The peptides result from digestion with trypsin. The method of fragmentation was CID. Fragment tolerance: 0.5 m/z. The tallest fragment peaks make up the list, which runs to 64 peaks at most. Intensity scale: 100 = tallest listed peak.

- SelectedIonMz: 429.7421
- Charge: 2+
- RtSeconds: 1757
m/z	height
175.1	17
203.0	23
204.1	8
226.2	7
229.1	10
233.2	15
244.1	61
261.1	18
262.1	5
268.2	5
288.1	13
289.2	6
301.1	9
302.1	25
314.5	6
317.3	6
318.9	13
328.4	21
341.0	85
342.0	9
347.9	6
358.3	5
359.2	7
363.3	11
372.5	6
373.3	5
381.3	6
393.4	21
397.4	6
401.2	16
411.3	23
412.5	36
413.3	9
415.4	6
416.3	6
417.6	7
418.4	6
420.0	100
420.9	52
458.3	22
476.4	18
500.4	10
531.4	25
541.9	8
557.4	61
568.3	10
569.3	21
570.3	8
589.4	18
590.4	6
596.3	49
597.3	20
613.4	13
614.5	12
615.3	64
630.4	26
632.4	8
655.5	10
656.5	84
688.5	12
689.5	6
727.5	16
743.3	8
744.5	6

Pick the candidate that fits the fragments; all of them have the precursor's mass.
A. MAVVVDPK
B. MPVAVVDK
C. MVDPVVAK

Chosen: A (MAVVVDPK).

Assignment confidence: 99%
Marked peaks: 175.1 [a_2]; 203.0 [b_2]; 226.2 [y_2-H2O]; 244.1 [y_2]; 302.1 [b_3]; 359.2 [y_3]; 401.2 [b_4]; 458.3 [y_4]; 500.4 [b_5]; 557.4 [y_5]; 615.3 [b_6]; 656.5 [y_6]; 727.5 [y_7]